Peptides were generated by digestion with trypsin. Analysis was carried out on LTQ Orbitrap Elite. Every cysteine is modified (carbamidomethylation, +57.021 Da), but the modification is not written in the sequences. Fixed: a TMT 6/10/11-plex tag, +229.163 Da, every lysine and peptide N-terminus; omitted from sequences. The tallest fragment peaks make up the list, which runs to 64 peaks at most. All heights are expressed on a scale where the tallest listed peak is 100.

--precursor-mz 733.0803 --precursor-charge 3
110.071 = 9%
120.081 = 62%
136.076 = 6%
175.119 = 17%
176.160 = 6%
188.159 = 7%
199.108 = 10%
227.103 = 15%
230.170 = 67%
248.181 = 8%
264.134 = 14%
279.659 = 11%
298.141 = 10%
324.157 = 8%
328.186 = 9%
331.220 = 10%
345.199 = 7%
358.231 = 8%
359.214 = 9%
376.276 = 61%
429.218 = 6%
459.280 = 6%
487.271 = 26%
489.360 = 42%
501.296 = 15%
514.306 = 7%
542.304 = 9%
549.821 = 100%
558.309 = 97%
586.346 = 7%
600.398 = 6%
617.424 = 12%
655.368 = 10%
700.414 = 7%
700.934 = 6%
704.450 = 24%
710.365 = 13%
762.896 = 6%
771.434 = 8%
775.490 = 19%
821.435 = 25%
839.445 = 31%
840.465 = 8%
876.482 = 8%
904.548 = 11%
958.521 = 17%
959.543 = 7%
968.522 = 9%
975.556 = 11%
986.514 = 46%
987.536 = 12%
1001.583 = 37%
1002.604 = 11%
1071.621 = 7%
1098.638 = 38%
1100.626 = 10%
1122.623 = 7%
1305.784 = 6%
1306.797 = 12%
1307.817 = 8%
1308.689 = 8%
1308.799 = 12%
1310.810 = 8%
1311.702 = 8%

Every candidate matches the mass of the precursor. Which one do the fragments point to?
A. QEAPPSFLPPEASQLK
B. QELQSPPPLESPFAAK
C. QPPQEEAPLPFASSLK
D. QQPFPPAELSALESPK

Choice A, QEAPPSFLPPEASQLK.

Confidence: firm, 99%
Peak annotations:
y1	376.276
y2	489.360
y3	617.424
y4	704.450
y5	775.490
y7	1001.583
y7^2	501.296
y8	1098.638
y8^2	549.821
b1	358.231
b2	487.271
b3	558.309
b4	655.368
b6	839.445
b7	986.514
y3-17	600.398
b6-18	821.435
a2	459.280
a7	958.521
internal-PE-28	199.108
internal-PE	227.103
internal-EAP	298.141
internal-PPE	324.157
immonium F	120.081
tag ion	230.170